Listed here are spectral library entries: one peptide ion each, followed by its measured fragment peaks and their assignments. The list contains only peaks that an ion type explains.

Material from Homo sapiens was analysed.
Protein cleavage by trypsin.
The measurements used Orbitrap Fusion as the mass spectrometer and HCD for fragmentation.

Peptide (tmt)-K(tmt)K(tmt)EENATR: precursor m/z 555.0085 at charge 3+
549.335: 100% (precursor-NH3^3) / 744.947: 51% (b7^2) / 175.119: 50% (y1) / 549.004: 34% (precursor-H2O^3) / 537.368: 17% (b3^2) /
230.170: 16% (whole tag) / 601.892: 15% (b4^2) / 694.430: 15% (b6^2) / 658.912: 13% (b5^2) / 461.247: 13% (y4) /
735.950: 11% (b7-H2O^2) / 590.292: 11% (y5) / 158.092: 5% (y1-NH3) / 587.426: 4% (b1) / 444.220: 4% (y4-NH3) /
1076.588: 4% (y7)
ID confidence: very strong

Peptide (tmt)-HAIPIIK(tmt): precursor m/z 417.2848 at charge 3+
489.360: 100% (y2) / 438.266: 94% (b2) / 551.350: 55% (b3) / 376.275: 49% (y1) / 367.229: 46% (b1) /
183.149: 44% (internal-IP-CO) / 602.444: 29% (y3) / 699.497: 25% (y4) / 230.170: 20% (whole tag) / 211.144: 15% (internal-IP) /
410.271: 10% (a2) / 523.355: 10% (a3) / 339.234: 6% (a1) / 350.252: 5% (y4^2) / 184.118: 4% (b1^2) /
219.637: 4% (b2^2) / 276.178: 3% (b3^2) / 110.071: 2% (imm(H)) / 761.489: 2% (b5) / 324.705: 1% (b4^2)
ID confidence: very strong